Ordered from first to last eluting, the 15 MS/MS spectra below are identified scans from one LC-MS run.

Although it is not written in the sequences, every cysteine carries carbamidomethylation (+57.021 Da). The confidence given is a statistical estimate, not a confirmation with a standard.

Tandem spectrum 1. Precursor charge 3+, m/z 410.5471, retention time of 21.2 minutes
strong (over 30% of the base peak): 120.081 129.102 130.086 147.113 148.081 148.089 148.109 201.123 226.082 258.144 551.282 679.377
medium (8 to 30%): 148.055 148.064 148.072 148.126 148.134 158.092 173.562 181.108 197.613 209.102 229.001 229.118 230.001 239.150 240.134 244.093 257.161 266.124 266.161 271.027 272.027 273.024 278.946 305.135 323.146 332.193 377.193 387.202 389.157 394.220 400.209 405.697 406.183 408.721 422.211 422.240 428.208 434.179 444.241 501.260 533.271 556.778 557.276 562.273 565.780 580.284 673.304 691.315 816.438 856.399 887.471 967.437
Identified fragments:
imm F	120.081
y1-H2O	129.102
y1-NH3	130.086
y1	147.113
a2	201.123
b2	229.118
y2-H2O	257.161
y2-NH3	258.144
int NAH	323.146
y6-NH3(2+)	400.209
y6(2+)	408.721
y3	422.240
y7(2+)	444.241
y8(2+)	501.260
y4-H2O	533.271
y4	551.282
y9-H2O(2+)	556.778
y9-NH3(2+)	557.276
y9(2+)	565.780
y5	679.377
y6	816.438
y7	887.471
Possible identities: {"VENAHKEFQK": "very strong"}
Measured neutral mass: 1228.619 Da | Order not fixed by the main ion series: F8-Q9

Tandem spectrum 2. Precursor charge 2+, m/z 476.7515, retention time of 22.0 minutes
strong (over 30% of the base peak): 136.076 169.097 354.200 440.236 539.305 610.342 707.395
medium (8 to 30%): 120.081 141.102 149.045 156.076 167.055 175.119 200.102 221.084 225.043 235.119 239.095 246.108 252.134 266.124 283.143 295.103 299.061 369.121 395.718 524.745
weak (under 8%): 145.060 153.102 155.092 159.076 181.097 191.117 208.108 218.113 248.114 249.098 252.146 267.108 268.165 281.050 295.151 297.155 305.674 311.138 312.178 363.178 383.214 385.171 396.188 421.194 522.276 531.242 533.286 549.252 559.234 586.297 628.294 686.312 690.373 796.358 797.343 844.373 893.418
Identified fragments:
int PA-CO	141.102
b2	145.060
int GT	159.076
int PA	169.097
y1	175.119
a3	218.113
b3	246.108
int GAH	266.124
int PAV	268.165
y2-NH3	295.151
y6(2+)	305.674
y2	312.178
y7(2+)	354.200
y3	383.214
y8-H2O(2+)	395.718
b5-H2O	396.188
y4	440.236
y5-NH3	522.276
int PAVGAH	533.286
y5	539.305
y6	610.342
y7-NH3	690.373
y7	707.395
Possible identities: {"SGTPAVGAHR": "very strong"}
Measured neutral mass: 951.488 Da | Order not fixed by the main ion series: S1-G2

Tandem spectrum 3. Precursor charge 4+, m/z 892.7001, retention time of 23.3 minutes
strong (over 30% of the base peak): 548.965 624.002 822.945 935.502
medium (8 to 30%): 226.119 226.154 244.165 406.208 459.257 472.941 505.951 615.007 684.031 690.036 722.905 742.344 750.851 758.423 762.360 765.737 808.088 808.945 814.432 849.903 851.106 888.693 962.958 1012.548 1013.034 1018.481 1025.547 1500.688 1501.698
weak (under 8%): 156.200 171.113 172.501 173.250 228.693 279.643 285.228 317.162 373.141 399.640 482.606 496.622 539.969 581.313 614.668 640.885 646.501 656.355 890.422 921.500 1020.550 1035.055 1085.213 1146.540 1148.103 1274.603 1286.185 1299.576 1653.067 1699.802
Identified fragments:
int PQ	226.119
y2-H2O	226.154
y2	244.165
y4	459.257
b14(3+)	505.951
b15(3+)	548.965
b16(3+)	581.313
b17(3+)	624.002
b18(3+)	656.355
b19(3+)	690.036
b13(2+)	722.905
y13-NH3(2+)	742.344
y13(2+)	750.851
b14(2+)	758.423
y7	762.360
b22(3+)	808.088
b15-NH3(2+)	814.432
b15(2+)	822.945
y15(2+)	849.903
y8	890.422
b17(2+)	935.502
y9	1018.481
b19-H2O(2+)	1025.547
y10	1146.540
y11	1274.603
y13	1500.688
y13 13C	1501.698
Possible identities: {"RAPPRPHKAPAQHAEPQPTPEQQQQSSESQPK": "strong"}
Measured neutral mass: 3566.771 Da | Order not fixed by the main ion series: R1-H13, P20-E21, S26-E28, S29-Q30, P31-K32

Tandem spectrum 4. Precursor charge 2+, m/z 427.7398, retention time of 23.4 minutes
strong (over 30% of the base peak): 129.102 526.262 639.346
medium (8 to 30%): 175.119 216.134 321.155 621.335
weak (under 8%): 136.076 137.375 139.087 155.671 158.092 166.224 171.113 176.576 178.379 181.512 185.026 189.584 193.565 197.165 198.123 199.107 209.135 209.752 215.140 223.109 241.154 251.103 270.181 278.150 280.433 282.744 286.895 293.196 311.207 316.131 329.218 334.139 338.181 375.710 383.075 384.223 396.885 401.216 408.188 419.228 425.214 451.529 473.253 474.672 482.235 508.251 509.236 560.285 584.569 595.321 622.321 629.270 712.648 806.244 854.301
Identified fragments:
imm Y	136.076
y1-NH3	158.092
y1	175.119
b2-H2O	198.123
b2-NH3	199.107
int LT	215.140
b2	216.134
int SY-CO	223.109
int SY	251.103
b3-H2O	311.207
y2-NH3	321.155
b3	329.218
y2	338.181
y6-NH3(2+)	375.710
y6(2+)	384.223
y3-NH3	408.188
prec-NH3(2+)	419.228
y3	425.214
y4-H2O	508.251
y4-NH3	509.236
y4	526.262
y5-H2O	621.335
y5-NH3	622.321
y5	639.346
Possible identities: {"SKLTSYR": "very strong"}
Taxon: Homo sapiens | Measured neutral mass: 853.465 Da | Order not fixed by the main ion series: none

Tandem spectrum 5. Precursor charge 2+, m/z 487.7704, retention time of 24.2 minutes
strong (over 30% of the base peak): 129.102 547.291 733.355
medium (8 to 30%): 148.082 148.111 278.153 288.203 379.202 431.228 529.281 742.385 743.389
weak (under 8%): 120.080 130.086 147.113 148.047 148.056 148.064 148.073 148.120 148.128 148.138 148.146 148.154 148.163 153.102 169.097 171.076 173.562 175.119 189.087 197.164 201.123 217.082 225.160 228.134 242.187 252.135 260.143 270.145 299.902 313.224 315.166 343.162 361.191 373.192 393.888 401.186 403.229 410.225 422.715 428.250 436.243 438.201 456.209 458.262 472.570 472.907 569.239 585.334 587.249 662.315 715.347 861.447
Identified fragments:
y1-H2O	129.102
y1-NH3	130.086
y1	147.113
int PA	169.097
b2-NH3	225.160
b2	242.187
int PAT-H2O	252.135
y2-H2O	260.143
int PAT	270.145
y2	278.153
b3	313.224
int KAD	315.166
y3-H2O	361.191
y3	379.202
int PATM	401.186
y8-NH3(2+)	422.715
b4	428.250
y8(2+)	431.228
y5-H2O	529.281
y5	547.291
y6	662.315
y7-H2O	715.347
y7	733.355
y8	861.447
Possible identities: {"LKADPATMK": "very strong"}
Measured neutral mass: 973.526 Da | Order not fixed by the main ion series: P5-A6

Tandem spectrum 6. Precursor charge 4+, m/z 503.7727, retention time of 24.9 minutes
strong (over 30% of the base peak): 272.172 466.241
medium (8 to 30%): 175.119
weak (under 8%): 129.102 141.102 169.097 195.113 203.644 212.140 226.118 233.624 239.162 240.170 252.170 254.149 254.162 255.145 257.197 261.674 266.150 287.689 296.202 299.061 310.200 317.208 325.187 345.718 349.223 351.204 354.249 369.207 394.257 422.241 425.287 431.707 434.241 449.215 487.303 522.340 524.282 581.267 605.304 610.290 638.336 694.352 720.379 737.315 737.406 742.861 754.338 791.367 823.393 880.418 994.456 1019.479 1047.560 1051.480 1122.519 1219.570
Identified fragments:
b2(2+)	129.102
int PA-CO	141.102
int PA	169.097
y1	175.119
int PP	195.113
int PAG	226.118
b2-NH3	240.170
y2-H2O	254.162
y2-NH3	255.145
b2	257.197
b5(2+)	261.674
int PPA	266.150
y2	272.172
b6(2+)	310.200
b7(2+)	345.718
b3	354.249
y6(2+)	369.207
b9-H2O(2+)	422.241
int PPAPA	434.241
int DPPR	466.241
b5	522.340
b11(2+)	524.282
b13(2+)	638.336
y6-NH3	720.379
y6	737.406
b11	1047.560
Possible identities: {"KKPPAPAGNGELDPPRDPR": "very strong"}
Measured neutral mass: 2011.062 Da | Order not fixed by the main ion series: P4-A5, G8-E11, L12-D13, P14-D17

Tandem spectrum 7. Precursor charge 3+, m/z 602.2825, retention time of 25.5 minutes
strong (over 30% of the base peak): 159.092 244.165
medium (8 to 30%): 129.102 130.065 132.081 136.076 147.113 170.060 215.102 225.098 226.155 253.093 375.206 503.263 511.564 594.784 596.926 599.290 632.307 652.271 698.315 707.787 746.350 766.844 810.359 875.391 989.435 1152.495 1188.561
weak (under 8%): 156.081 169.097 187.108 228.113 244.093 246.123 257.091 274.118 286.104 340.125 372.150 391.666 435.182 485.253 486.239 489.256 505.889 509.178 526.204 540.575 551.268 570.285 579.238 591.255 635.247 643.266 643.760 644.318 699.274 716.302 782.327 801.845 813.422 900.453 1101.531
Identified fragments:
a2	187.108
b2	215.102
y10(2+)	551.268
y11(2+)	594.784
y5	599.290
y12(2+)	644.318
y7	813.422
y8	900.453
y10	1101.531
y11	1188.561
Possible identities: {"VDSSEVSSNSTLHEGTR": "strong"}
Measured neutral mass: 1803.826 Da | Order not fixed by the main ion series: V1-D2, S3-E5, S8-N9, T11-L12, H13-R17
Looks chimeric with: WSHDKYNENEQMPK (3+), giving y1 147.113, y2 244.165, b2 274.118, y3 375.206, y4 503.263, b4 526.204, y5 632.307, y6 746.350, y7 875.391, y8 989.435, y9 1152.495

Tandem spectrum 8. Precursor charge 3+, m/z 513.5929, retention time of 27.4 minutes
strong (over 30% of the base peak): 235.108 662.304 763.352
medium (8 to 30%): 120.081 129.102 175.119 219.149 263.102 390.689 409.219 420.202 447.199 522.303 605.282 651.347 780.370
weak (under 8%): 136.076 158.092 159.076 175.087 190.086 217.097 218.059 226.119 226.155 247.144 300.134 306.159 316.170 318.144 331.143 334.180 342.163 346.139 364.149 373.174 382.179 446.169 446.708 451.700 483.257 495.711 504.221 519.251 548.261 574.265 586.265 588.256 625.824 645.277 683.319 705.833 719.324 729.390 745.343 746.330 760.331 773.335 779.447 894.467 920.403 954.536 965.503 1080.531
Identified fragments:
imm Y	136.076
y1-NH3	158.092
y1	175.119
y3	409.219
y8(2+)	483.257
y4	522.303
b5	574.265
y11(2+)	625.824
y5	651.347
y12(2+)	705.833
b7	760.331
y6	779.447
y7	894.467
y8	965.503
y9	1080.531
Possible identities: {"KCGLDADKELAYR": "strong"}
Measured neutral mass: 1537.757 Da | Order not fixed by the main ion series: G3-L4, A11-Y12

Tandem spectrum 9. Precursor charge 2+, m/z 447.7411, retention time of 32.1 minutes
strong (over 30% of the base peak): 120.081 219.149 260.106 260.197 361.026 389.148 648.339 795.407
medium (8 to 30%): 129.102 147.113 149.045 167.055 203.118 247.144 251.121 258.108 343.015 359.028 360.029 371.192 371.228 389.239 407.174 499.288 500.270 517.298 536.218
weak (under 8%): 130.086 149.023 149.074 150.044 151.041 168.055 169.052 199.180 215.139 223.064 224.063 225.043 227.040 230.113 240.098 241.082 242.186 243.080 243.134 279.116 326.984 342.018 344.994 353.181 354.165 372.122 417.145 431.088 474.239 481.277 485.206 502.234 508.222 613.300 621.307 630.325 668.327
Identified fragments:
imm F	120.081
y1-H2O	129.102
y1-NH3	130.086
y1	147.113
int EL-CO	215.139
a2	219.149
int QE-CO	230.113
int QE-H2O	240.098
y2-H2O	242.186
int EL	243.134
b2	247.144
int FM-CO	251.121
int QE	258.108
int MQ	260.106
y2	260.197
int FM	279.116
int QEL-H2O	353.181
int QEL	371.192
y3-H2O	371.228
int MQE	389.148
y3	389.239
int FMQ	407.174
y4-H2O	499.288
y4-NH3	500.270
int MQEL	502.234
y4	517.298
int FMQE	536.218
y5-H2O	630.325
y5	648.339
y6	795.407
Possible identities: {"VFMQELK": "very strong"}
Measured neutral mass: 893.468 Da | Order not fixed by the main ion series: none

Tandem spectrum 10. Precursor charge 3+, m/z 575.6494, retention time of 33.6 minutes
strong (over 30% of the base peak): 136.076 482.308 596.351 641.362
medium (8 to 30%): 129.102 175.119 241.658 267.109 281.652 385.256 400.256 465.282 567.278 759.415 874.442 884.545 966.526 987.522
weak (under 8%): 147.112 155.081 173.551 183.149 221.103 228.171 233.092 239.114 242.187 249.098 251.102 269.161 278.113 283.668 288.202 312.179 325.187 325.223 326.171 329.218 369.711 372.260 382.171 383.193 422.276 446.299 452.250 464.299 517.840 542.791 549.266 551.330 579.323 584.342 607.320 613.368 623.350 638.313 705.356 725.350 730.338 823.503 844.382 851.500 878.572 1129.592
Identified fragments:
imm Y	136.076
int GP	155.081
y1	175.119
y4(2+)	241.658
b2	242.187
int YN	278.113
b6-H2O(2+)	283.668
y2	288.202
b7-H2O(2+)	312.179
int PLD	326.171
b3	329.218
b8(2+)	369.711
a4	372.260
int GPLD	383.193
y3	385.256
b4	400.256
int PSGPL	452.250
y4-H2O	464.299
y4-NH3	465.282
y4	482.308
y9(2+)	542.791
int PSGPLD	567.278
y5-NH3	579.323
b6	584.342
y5	596.351
a7	613.368
b7-H2O	623.350
b7	641.362
y6	759.415
a9	823.503
b9	851.500
y7	874.442
b10	966.526
y8	987.522
b11	1129.592
Possible identities: {"KISAPSGPLDYNPPLR": "very strong"}
Measured neutral mass: 1723.926 Da | Order not fixed by the main ion series: K1-I2, P5-S6

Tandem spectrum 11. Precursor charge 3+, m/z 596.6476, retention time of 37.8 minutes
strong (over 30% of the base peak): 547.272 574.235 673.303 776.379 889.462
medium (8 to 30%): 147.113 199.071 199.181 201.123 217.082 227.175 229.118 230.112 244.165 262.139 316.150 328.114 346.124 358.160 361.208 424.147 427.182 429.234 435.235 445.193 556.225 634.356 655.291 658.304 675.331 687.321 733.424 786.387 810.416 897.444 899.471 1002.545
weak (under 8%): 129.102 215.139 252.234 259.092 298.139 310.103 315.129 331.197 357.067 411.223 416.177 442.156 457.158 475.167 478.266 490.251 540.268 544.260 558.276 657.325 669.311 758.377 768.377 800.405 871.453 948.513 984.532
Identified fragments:
y1-H2O	129.102
y1	147.113
int ES-H2O	199.071
int II-CO	199.181
a2	201.123
int IT	215.139
int ES	217.082
int II	227.175
b2	229.118
int TQ	230.112
int EE	259.092
y2	262.139
int SEV-H2O	298.139
int QGE	315.129
int SEV	316.150
int EES-H2O	328.114
int EES	346.124
b3	358.160
y3	361.208
int TQGE	416.177
b4-H2O	427.182
int SEVI	429.234
b4	445.193
int EESE	475.167
y4	490.251
y5	547.272
b5-H2O	556.225
b5	574.235
b6-H2O	655.291
y6-H2O	657.325
y6-NH3	658.304
b6	673.303
y6	675.331
b7-H2O	768.377
y7	776.379
b7	786.387
y8-H2O	871.453
y8	889.462
b8	899.471
y9-H2O	984.532
y9	1002.545
Possible identities: {"VEESEVIIITQGEVDK": "very strong"}
Measured neutral mass: 1786.921 Da | Order not fixed by the main ion series: V1-E2

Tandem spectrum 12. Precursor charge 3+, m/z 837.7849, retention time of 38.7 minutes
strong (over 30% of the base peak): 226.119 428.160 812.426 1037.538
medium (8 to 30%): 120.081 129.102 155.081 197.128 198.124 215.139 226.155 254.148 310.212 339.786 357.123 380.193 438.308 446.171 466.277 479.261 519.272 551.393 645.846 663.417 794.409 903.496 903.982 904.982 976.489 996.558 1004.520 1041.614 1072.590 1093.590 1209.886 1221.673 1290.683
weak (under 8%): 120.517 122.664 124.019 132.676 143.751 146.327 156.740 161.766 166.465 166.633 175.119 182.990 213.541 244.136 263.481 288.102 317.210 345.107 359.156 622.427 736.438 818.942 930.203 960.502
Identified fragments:
y1-H2O	129.102
int PG	155.081
int PV	197.128
int PQ-CO	198.124
int PQ	226.119
int KP	226.155
int PGV	254.148
b2	288.102
int PVL	310.212
b3-H2O	357.123
int PQPG	380.193
b4-H2O	428.160
int LKPV	438.308
b4	446.171
int PQPGV	479.261
y11(2+)	519.272
y14(2+)	645.846
y9-H2O	794.409
y9	812.426
b9	996.558
y11	1037.538
b11	1221.673
y14	1290.683
Possible identities: {"[+42.0106]-MNSALKPVLPQPGVPQPGGQASPAK": "strong"}
Measured neutral mass: 2510.333 Da | Order not fixed by the main ion series: M1-N2, S3-A4, L5-L9, P10-Q11, P12-V14, P15-Q16, P17-K25

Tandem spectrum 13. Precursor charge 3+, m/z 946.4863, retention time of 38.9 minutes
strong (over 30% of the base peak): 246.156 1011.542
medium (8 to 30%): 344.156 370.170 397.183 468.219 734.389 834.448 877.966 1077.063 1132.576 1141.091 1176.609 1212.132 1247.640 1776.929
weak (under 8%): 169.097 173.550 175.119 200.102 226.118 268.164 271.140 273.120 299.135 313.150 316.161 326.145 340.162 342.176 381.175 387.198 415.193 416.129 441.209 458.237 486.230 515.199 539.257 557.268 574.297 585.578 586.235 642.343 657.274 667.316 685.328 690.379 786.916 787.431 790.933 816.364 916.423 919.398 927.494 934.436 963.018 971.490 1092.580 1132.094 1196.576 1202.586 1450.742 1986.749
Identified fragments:
int PA	169.097
y1	175.119
int AQ	200.102
y2	246.156
int PAV	268.164
y5-H2O(2+)	271.140
b4	273.120
a5	316.161
b5-H2O	326.145
int AAAQ	342.176
b5	344.156
a6	387.198
b6-H2O	397.183
b6	415.193
a7	458.237
b7-H2O	468.219
b7	486.230
b8-H2O	539.257
b8	557.268
y12(2+)	642.343
b9-H2O	667.316
b9	685.328
y14(2+)	734.389
y15(2+)	790.933
b10	816.364
y16(2+)	834.448
y17(2+)	877.966
y18(2+)	927.494
y19(2+)	963.018
y20(2+)	1011.542
y21(2+)	1077.063
y22-H2O(2+)	1132.094
y22-NH3(2+)	1132.576
y22(2+)	1141.091
y23(2+)	1176.609
y24(2+)	1212.132
y25(2+)	1247.640
y14-NH3	1450.742
Possible identities: {"AGSGAAAAQMPAVSSLPSPGIFGPRPTDAR": "very strong"}
Measured neutral mass: 2836.437 Da | Order not fixed by the main ion series: A1-G4, P17-S18, P19-D28

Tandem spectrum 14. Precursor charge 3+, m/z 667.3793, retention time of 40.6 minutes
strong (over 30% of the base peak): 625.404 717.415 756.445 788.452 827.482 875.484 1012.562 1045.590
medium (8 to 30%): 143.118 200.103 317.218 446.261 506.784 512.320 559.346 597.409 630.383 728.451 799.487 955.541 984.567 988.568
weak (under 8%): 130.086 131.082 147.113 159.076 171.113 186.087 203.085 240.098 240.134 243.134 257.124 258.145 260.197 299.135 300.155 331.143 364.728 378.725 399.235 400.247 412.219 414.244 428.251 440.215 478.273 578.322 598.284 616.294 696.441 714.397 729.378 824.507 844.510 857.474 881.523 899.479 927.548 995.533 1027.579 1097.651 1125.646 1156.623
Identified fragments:
y1-NH3	130.086
int SA-CO	131.082
int GL-CO	143.118
y1	147.113
int SA	159.076
int GL	171.113
int QG	186.087
int AQ	200.103
int MA	203.085
int GLS-H2O	240.134
int EL	243.134
int AQG	257.124
int GLS	258.145
y2	260.197
int LEG	300.155
y3	317.218
int MAQ	331.143
b6(2+)	378.725
b3	399.235
b7(2+)	414.244
y4-H2O	428.251
y4	446.261
b8(2+)	478.273
b9(2+)	506.784
b4	512.320
y5	559.346
y12-H2O(2+)	578.322
a5	597.409
b5	625.404
y6	630.383
y7	717.415
a6	728.451
b6	756.445
y8	788.452
a7	799.487
b7	827.482
y9-H2O	857.474
y9	875.484
a8	927.548
b8	955.541
a9	984.567
y10	988.568
b9-NH3	995.533
b9	1012.562
y11-H2O	1027.579
y11	1045.590
a10	1097.651
b10	1125.646
y12-NH3	1156.623
Possible identities: {"LRELLMAQGLSASALEGLK": "very strong"}
Taxon: Homo sapiens | Measured neutral mass: 1999.116 Da | Order not fixed by the main ion series: L1-E3

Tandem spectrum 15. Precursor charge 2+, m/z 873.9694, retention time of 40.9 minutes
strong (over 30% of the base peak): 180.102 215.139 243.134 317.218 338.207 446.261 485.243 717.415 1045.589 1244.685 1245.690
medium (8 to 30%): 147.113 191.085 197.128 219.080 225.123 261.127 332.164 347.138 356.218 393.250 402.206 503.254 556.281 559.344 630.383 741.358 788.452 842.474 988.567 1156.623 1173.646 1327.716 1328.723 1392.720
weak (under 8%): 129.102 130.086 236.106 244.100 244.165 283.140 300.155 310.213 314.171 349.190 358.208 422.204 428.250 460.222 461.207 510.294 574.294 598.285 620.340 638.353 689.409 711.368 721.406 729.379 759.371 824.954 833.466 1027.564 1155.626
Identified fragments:
y1-H2O	129.102
y1-NH3	130.086
y1	147.113
int M[+15.9949]A-CO	191.085
a2	215.139
int M[+15.9949]A	219.080
b2-H2O	225.123
b2	243.134
int LM[+15.9949]	261.127
int LEG	300.155
int ALE	314.171
y3	317.218
int LM[+15.9949]A	332.164
b3-H2O	338.207
int M[+15.9949]AQ	347.138
b3	356.218
y4-H2O	428.250
y4	446.261
int LM[+15.9949]AQ	460.222
b4-H2O	485.243
b4	503.254
b5-CH4SO	510.294
b5-H2O	556.281
y5	559.344
b5	574.294
y6	630.383
b6-CH4SO	638.353
y7	717.415
b7-H2O	741.358
b7	759.371
y8	788.452
y10	988.567
y11	1045.589
y12-H2O	1155.626
y12-NH3	1156.623
y12	1173.646
y13	1244.685
y13 13C	1245.690
y14-CH4SO	1327.716
y14-CH4SO 13C	1328.723
Possible identities: {"ELLM[+15.9949]AQGLSASALEGLK": "very strong"}
Taxon: Homo sapiens | Measured neutral mass: 1745.924 Da | Order not fixed by the main ion series: E1-L2, L8-S9, G15-L16

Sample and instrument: Peptides were generated by digestion with trypsin. Instrument used: Orbitrap Fusion.